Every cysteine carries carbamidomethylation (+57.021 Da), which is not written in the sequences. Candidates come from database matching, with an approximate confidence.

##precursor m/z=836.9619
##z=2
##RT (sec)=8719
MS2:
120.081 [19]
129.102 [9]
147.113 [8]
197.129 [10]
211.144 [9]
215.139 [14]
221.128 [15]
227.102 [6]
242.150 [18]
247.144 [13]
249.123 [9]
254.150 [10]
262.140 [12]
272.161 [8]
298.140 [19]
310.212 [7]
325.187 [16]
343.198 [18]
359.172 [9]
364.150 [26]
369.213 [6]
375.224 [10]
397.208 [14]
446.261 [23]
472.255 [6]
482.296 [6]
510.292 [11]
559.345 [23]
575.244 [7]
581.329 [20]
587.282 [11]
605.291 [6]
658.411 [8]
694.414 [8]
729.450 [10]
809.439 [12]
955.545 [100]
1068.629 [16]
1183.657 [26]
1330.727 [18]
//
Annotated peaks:
147.113	y_1+
262.140	y_2+
375.224	y_3+
446.261	y_4+
559.345	y_5+
658.411	y_6+
729.450	y_7+
955.545	y_9+
1068.629	y_10+
1183.657	y_11+
1330.727	y_12+
242.150	b_3+
343.198	b_4+
605.291	b_6+
129.102	y_1-H2O+
325.187	b_4-H2O+
472.255	b_5-H2O+
587.282	b_6-H2O+
197.129	LT-H2O internal
211.144	LP internal
215.139	LT internal
221.128	TF-CO internal
227.102	PE internal
249.123	TF internal
254.150	GLT-H2O internal
272.161	GLT internal
298.140	PEA internal
364.150	TFD internal
397.208	PEAV internal
510.292	PEAVL internal
581.329	PEAVLA internal
120.081	imm(F)
Peptide: AGLTFDLPEAVLALDK
Reliability: 0.99
Elemental formula: C77H125N17O24
Precursor error: +0.5 ppm
Share of listed intensity explained: 89%
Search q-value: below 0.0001
Source protein: Threonine synthase-like 2 (thnsl2, A0A8P4KDX4)
Location: 430-445
Order not shown by the fragments: A1-L3, P8-E9

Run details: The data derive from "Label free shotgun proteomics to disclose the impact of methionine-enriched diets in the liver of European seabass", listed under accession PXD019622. The sample was prepared from Dicentrarchus labrax. Peptides were generated by digestion with trypsin. These spectra were measured on Q Exactive.